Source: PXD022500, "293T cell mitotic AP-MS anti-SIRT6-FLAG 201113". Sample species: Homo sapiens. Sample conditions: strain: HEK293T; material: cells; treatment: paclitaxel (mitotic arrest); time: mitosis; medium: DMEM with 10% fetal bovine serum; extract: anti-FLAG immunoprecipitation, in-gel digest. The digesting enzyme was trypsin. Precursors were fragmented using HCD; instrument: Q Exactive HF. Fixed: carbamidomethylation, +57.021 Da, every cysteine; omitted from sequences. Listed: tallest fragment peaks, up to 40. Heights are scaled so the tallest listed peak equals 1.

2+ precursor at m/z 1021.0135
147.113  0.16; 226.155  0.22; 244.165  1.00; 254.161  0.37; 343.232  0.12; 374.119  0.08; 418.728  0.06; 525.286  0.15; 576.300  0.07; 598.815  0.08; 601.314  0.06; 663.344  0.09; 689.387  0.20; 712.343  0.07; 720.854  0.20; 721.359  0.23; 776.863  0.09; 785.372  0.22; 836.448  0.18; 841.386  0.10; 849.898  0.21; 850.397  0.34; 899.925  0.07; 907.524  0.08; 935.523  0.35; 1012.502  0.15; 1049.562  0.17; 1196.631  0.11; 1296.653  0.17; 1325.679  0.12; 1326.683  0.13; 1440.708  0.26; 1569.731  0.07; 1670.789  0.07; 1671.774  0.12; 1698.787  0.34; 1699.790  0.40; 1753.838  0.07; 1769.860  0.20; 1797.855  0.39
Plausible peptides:
1. RPHNAIFVNFEDEEVPK | 99%
Calculated monoisotopic mass: 2040.0065 Da
Bond coverage: 13 of 16
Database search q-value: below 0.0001
Protein: General transcription factor 3C polypeptide 5 (GTF3C5, Q9Y5Q8)
Position in protein: 212-228
Observed mass: 2040.012 Da
Stretches of unproven order: R1-P2, H3-A5
Fragment assignments: 244.165 (y2+) | 1699.790 (b14+ 13C) | 1797.855 (b15+) | 254.161 (b2+) | 935.523 (b8+) | 1698.787 (b14+) | 850.397 (b14++ 13C) | 1440.708 (b12+) | 721.359 (b12++ 13C) | 226.155 (y2-H2O+) | 785.372 (b13++) | 849.898 (b14++) | 720.854 (b12++) | 1769.860 (y15-H2O+) | 689.387 (b6+) | 836.448 (b7+) | 1049.562 (b9+) | 147.113 (y1+) | 525.286 (b9++) | 1012.502 (parent-NH3++) | 1326.683 (b11+ 13C) | 343.232 (y3+) | 1325.679 (b11+) | 1196.631 (b10+) | 841.386 (b14-NH3++) | 663.344 (b11++) | 776.863 (b13-NH3++) | 374.119 (internal EDE) | 907.524 (a8+) | 598.815 (b10++) | 1670.789 (a14+) | 576.300 (b5+) | 712.343 (b12-NH3++) | 1569.731 (b13+) | 601.314 (y5+)